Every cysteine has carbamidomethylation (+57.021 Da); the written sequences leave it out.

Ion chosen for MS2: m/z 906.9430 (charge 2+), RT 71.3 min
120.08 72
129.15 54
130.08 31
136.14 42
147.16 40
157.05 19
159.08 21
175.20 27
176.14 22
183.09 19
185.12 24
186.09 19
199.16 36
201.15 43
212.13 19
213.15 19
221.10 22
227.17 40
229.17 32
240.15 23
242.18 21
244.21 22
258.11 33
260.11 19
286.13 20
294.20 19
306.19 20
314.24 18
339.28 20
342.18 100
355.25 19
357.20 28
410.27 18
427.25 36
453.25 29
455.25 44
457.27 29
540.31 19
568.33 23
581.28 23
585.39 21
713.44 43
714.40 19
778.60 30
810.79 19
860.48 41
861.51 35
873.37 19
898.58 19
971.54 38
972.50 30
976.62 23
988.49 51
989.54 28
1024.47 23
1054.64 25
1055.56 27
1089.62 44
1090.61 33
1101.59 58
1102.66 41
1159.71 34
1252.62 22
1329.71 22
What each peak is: 147.16 y1 +K | 294.20 y2 +F | 457.27 y3 +Y | 585.39 y4 +Q | 713.44 y6 +GA | 860.48 y7 +F | 988.49 y8 +Q | 1101.59 y9 +I | 1329.71 y11 +DI | 778.60 y13^2 +PE | 258.11 b2 +EQ | 355.25 b3 +P | 129.15 y1-18 | 568.33 y4-17 | 240.15 b2-18 | 581.28 b5-18 | 120.08 immonium F | 136.14 immonium Y | 714.40 y6 13C | 989.54 y8 13C | 1102.66 y9 13C
Sequences that fit:
* EQPEDIIQFGAQYFK 99%
Mods: none
Formula: C84H121N19O26
Calculated monoisotopic mass: 1811.8730 Da
Explained intensity: 38%
Protein: RIIa domain-containing protein (A0A913XQ88)
Protein positions: 30-44
Taxon: Exaiptasia diaphana

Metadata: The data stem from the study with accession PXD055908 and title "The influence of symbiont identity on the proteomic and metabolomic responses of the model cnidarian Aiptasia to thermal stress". Derived from Exaiptasia diaphana. Experimental condition: material: host tissue fraction (symbionts removed). Protein digestion was performed with trypsin. Spectra were acquired by HCD fragmentation; the instrument was Orbitrap Fusion Lumos. Expect fragment mass errors of up to 0.5 m/z.